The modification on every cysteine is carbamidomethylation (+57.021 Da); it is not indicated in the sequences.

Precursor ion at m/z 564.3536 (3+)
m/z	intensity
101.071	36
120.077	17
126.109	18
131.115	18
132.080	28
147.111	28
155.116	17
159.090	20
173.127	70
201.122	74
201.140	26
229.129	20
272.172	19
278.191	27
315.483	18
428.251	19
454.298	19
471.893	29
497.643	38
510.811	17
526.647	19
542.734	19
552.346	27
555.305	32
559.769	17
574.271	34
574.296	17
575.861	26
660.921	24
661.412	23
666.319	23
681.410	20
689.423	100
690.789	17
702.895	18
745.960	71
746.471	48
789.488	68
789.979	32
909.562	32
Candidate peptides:
1. LSLGGLLQPEKPVVLK - 99%
Modifications: none | Precursor mass error: -0.2 ppm | Intensity explained: 51% | Species: Homo sapiens
Labelled peaks:
- 101.071: Q immonium
- 147.111: y1
- 173.127: a2
- 201.122: b2
- 278.191: y5 2+
- 428.251: b5
- 497.643: y14 3+
- 510.811: y9-NH3 2+
- 575.861: y10 2+
- 660.921: y12 2+
- 689.423: y13 2+
- 745.960: y14 2+
- 789.488: y15 2+
- 909.562: y8

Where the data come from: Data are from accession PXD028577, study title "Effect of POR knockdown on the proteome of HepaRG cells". Material from Homo sapiens was analysed. Experimental condition: strain: HepaRG; material: differentiated HepaRG cells. Protease for the digest: trypsin. Instrument = 6550 iFunnel Q-TOF LC/MS.